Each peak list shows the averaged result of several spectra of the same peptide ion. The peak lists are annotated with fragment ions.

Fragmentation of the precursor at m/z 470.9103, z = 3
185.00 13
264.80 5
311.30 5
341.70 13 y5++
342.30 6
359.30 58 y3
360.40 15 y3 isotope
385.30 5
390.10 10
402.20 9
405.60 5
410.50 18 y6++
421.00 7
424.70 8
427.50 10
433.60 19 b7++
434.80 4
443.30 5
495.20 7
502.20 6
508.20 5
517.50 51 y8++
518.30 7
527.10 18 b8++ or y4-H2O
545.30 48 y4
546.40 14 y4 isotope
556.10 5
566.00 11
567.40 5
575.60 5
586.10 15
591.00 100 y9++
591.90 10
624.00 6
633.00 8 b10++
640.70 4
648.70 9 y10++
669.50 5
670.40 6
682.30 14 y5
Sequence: DDFTLHHWVLK
Estimated confidence: 99%
PTMs: none; Formula: C67H95N17O17; Calculated monoisotopic mass: 1409.7092 Da; Bond coverage: 8 of 10; Order not shown by the fragments: T4-L5, V9-L10

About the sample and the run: The sample originates from Schizosaccharomyces pombe. For these spectra the fragmentation method was CID. Expect fragment mass errors of up to 0.5 m/z.